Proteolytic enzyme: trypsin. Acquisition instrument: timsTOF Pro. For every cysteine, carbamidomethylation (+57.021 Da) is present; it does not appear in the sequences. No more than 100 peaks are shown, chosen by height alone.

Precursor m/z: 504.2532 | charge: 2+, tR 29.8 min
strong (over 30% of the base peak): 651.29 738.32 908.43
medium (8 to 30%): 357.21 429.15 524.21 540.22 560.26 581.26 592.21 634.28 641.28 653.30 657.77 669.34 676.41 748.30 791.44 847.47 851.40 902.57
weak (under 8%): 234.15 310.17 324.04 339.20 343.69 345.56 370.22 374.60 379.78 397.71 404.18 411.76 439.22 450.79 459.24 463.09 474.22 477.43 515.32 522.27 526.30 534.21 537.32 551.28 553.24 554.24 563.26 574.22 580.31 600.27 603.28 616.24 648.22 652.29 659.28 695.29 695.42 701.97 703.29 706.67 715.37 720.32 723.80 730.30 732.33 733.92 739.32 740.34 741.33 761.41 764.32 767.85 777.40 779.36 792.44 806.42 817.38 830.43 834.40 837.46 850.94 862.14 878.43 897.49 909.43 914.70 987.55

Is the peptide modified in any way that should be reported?
No reportable modification.

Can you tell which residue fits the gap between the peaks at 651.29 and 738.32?
The gap amounts to 87.03; the matching residue is serine (S) at residue mass 87.03.

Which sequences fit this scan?
VGLSPDEYK, 99%

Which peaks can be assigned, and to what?
y8 908.43, y5 651.29, y6 738.32, y7 851.40, b4 357.21, b6-H2O 551.28, y8 13C 909.43, y3 439.22, y2 310.17, b4-H2O 339.20, y6-H2O 720.32, y5 13C 652.29, y6 13C 739.32